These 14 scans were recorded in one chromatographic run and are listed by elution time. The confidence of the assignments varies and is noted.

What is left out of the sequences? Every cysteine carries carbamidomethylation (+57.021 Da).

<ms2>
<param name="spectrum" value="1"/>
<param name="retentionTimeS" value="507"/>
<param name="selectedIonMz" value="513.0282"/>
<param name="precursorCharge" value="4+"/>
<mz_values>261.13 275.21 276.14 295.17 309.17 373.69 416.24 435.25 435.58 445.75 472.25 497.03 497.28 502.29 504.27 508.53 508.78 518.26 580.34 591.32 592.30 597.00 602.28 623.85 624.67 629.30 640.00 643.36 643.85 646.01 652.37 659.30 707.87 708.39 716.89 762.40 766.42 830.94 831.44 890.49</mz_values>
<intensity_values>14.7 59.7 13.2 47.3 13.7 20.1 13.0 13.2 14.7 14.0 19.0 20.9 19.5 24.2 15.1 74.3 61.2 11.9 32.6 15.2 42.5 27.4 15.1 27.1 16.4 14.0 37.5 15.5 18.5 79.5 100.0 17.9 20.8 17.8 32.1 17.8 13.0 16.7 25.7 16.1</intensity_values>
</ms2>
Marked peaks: no assignments
Match: not identified
Measured neutral mass: 2048.084 Da

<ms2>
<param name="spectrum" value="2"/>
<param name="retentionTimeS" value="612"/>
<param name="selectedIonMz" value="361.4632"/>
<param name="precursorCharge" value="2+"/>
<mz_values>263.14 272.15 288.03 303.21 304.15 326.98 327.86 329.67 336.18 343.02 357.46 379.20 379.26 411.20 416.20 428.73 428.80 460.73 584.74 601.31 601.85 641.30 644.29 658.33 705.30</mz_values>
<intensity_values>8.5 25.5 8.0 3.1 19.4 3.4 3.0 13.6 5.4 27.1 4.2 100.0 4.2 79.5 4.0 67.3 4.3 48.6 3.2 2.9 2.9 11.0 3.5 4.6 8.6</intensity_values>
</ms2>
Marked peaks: no assignments
Match: no peptide assigned
Measured neutral mass: 720.912 Da

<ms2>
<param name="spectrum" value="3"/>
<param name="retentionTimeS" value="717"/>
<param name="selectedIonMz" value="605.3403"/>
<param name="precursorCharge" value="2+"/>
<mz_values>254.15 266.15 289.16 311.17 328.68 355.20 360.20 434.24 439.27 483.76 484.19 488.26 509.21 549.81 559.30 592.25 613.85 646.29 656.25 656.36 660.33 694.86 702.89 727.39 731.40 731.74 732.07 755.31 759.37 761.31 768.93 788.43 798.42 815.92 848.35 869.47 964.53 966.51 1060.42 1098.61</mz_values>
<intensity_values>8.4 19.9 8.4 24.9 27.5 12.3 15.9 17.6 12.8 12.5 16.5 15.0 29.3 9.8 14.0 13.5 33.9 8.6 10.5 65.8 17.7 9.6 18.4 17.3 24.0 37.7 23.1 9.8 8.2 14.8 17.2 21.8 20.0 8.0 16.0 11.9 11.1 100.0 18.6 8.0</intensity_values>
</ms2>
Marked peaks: no assignments
Match: unassigned
Measured neutral mass: 1208.666 Da

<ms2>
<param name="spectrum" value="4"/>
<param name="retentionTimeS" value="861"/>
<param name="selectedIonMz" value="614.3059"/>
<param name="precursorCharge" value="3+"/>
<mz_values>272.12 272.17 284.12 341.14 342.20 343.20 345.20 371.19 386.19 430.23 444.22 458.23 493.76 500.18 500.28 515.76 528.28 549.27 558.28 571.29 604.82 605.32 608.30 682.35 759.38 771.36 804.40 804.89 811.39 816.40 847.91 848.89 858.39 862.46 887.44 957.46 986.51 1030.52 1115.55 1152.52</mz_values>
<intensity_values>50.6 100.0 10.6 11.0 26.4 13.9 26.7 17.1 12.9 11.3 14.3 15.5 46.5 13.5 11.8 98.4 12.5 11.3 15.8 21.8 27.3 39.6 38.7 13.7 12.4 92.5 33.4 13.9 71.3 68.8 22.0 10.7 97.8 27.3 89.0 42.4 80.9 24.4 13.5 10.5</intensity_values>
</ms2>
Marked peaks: no assignments
Match: no peptide assigned
Measured neutral mass: 1839.896 Da
Some peaks fit a peptide that may have been co-isolated: IEVAGSTHVGMK (2+, m/z 614.82): b3 342.20, y7 759.38, y8 816.40, y9 887.44, y10 986.51, y11 1115.55

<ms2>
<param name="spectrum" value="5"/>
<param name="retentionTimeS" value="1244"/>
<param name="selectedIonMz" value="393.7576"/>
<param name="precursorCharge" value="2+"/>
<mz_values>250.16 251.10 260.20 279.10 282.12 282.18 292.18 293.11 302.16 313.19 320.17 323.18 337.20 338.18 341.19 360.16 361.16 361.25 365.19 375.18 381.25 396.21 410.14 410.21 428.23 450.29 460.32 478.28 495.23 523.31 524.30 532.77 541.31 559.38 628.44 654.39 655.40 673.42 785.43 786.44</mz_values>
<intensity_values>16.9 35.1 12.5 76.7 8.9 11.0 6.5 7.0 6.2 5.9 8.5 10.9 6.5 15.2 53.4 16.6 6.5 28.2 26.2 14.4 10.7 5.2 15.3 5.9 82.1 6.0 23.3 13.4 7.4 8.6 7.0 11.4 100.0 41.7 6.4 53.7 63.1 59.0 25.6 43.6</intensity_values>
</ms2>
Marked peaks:
260.20	y2
361.25	y3
460.32	y4
559.38	y5
673.42	y6
Match: LNVVTLK (90%)
Modified residues: none
Intensity explained: 17%
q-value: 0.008
From protein: Sigma-54 dependent transcriptional regulator, Fis family (MXAN_4020, Q1D574)
Measured neutral mass: 785.501 Da
Apparently also in the isolation window: IYDMILSHGK (3+, m/z 392.87): y3 341.19, y4 428.23, y5 541.31, y6 654.39, y7 785.43

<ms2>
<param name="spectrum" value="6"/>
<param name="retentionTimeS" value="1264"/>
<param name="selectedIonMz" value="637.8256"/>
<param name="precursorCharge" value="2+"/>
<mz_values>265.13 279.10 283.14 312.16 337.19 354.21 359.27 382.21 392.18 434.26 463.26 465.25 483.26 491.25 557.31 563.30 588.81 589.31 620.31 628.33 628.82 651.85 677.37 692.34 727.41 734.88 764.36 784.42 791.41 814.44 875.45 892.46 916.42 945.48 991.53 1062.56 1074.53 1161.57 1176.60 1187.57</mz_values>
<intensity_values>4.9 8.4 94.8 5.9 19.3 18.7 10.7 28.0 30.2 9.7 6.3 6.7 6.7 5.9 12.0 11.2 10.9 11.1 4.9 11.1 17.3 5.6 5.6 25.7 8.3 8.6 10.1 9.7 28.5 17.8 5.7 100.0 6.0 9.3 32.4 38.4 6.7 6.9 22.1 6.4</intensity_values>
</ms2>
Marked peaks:
916.42	b8
628.82	parent-H2O²⁺
Match: (pyro)-QRYEVAADLAR (20%); LSQALGAQPDM(ox)K (15%)
Another sequence also explains some of the peaks.
Measured neutral mass: 1273.637 Da

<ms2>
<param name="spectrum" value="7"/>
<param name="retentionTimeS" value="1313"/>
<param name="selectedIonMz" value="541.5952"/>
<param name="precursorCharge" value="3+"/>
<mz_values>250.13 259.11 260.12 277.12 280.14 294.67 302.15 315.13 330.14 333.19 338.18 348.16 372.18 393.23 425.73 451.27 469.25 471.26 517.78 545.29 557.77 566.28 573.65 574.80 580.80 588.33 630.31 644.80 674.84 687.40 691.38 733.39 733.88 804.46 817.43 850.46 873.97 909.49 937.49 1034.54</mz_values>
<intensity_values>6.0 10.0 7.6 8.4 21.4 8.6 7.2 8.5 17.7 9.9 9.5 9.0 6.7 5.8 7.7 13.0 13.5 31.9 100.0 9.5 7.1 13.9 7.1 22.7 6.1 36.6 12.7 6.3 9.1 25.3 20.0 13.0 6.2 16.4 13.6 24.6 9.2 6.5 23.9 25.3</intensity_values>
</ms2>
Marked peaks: no assignments
Match: no confident match
Measured neutral mass: 1621.764 Da

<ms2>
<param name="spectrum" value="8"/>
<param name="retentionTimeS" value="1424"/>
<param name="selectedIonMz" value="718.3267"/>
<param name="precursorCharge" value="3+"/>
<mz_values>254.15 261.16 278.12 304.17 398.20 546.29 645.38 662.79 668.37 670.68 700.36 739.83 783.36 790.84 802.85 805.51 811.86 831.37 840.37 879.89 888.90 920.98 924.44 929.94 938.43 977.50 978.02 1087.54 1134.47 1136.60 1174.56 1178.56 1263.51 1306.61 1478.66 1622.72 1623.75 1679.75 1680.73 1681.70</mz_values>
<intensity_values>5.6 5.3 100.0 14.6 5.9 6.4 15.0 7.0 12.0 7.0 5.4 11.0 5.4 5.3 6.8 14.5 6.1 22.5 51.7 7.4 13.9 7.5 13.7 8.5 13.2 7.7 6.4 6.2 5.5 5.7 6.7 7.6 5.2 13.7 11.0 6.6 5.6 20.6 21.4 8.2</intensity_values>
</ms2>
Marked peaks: no assignments
Match: unknown
Measured neutral mass: 2151.958 Da

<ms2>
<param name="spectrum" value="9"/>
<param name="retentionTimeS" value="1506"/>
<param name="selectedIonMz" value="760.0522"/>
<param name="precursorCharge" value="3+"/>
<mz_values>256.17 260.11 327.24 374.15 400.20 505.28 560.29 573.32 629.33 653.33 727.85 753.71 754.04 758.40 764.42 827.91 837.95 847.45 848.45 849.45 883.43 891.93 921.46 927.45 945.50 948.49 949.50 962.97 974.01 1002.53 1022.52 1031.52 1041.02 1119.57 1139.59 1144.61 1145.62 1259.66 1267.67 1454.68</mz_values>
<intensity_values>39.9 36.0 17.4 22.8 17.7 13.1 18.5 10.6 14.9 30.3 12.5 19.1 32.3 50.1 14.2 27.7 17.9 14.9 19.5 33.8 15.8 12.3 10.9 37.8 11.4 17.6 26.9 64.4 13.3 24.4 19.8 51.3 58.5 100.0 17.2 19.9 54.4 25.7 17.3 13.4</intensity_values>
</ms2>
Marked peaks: no assignments
Match: no confident match
Measured neutral mass: 2277.135 Da
Some peaks fit a peptide that may have been co-isolated: VNWPTYPSGQELK (2+, m/z 759.88): b3 400.20, y7 758.40, y8 921.46, y9 1022.52, y10 1119.57

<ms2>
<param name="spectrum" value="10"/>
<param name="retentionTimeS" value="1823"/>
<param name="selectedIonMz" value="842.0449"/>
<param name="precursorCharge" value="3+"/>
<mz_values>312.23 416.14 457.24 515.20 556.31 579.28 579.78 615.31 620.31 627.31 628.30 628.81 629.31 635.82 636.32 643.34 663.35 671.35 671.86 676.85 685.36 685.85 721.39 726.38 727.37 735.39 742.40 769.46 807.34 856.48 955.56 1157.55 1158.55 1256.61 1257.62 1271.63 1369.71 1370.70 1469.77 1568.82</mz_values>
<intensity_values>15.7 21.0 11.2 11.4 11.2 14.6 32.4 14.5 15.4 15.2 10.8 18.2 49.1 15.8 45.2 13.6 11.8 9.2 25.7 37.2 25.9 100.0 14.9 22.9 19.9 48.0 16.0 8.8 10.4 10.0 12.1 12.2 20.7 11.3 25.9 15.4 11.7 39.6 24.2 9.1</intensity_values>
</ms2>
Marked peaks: no assignments
Match: none found
Measured neutral mass: 2523.113 Da

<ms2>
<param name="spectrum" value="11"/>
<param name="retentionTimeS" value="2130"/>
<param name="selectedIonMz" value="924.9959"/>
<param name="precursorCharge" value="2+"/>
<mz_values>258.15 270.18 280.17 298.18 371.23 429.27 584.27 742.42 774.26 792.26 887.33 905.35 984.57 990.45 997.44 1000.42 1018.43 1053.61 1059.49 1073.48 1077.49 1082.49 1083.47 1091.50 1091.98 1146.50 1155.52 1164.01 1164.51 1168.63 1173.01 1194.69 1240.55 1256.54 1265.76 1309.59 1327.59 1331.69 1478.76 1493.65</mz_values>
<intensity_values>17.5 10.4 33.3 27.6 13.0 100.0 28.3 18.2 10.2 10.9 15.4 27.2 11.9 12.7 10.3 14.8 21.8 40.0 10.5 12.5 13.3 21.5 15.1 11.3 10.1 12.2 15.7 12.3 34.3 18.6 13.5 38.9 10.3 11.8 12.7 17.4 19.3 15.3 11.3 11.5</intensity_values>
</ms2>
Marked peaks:
742.42	y8
1053.61	y11
1168.63	y12
1331.69	y13
1478.76	y14
258.15	b3
371.23	b4
Match: SVALFYDPTLPLGASAAR (90%)
Modified residues: none
Intensity explained: 17%
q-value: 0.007
From protein: ABC transporter, permease protein (MXAN_5583, Q1D0V1)
Measured neutral mass: 1847.977 Da

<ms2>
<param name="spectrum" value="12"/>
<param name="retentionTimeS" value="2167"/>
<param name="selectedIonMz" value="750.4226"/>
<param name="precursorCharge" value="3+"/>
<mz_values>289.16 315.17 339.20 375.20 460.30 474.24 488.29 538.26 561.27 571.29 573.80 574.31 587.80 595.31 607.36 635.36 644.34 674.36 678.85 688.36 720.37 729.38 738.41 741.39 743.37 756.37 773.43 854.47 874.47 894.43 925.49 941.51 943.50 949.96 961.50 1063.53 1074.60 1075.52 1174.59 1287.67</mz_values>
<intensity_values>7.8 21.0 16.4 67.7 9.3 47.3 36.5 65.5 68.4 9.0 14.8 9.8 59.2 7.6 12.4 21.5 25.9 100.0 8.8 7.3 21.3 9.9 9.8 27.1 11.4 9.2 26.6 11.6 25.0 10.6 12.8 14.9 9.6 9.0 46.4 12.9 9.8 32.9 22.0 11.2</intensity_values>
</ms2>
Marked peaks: no assignments
Match: unknown
Measured neutral mass: 2248.246 Da
Some peaks fit a peptide that may have been co-isolated: VGDPQQHALEVLSTVLSGQGGR (3+, m/z 750.06): y3 289.16, y5 474.24, y6 561.27, y7 674.36, y8 773.43, y9 874.47, y10 961.50, b10 1075.52, b11 1174.59, b12 1287.67

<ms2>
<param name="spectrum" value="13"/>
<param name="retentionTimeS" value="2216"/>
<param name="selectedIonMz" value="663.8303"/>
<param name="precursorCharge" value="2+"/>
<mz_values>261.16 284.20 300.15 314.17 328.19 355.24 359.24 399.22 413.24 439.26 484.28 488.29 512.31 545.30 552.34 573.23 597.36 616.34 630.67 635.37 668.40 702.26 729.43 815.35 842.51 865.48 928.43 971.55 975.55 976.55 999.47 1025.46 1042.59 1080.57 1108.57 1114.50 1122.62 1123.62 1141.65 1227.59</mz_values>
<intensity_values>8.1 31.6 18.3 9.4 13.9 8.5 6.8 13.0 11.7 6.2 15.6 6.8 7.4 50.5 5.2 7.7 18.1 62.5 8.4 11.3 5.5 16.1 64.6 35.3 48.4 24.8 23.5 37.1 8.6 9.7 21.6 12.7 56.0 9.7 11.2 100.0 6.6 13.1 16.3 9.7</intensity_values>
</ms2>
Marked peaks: no assignments
Match: unassigned
Measured neutral mass: 1325.646 Da

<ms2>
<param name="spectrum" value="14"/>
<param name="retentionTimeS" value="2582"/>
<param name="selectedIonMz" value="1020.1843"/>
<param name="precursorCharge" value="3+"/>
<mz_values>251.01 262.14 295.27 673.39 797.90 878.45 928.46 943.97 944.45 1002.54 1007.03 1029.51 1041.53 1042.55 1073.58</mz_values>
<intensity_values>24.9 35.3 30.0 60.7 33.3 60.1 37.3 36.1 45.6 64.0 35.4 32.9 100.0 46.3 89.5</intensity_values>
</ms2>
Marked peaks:
262.14	y2
673.39	y7
1002.54	y10
1073.58	y11
928.46	b8
1041.53	b9
878.45	b15²⁺
943.97	b16²⁺
Match: ANTENLERLPPEDLYMVASELGAAIVDK (90%)
Modified residues: none
Intensity explained: 66%
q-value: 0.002
From protein: Uncharacterized protein (MXAN_5989, Q1CZP9)
Measured neutral mass: 3057.531 Da

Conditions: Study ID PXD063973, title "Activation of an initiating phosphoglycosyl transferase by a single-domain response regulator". Species sampled: Myxococcus xanthus DK 1622. Experimental condition: strain: DK1622 background; material: cells. Protease: trypsin. Instrument: Orbitrap Exploris 480; fragmentation: HCD.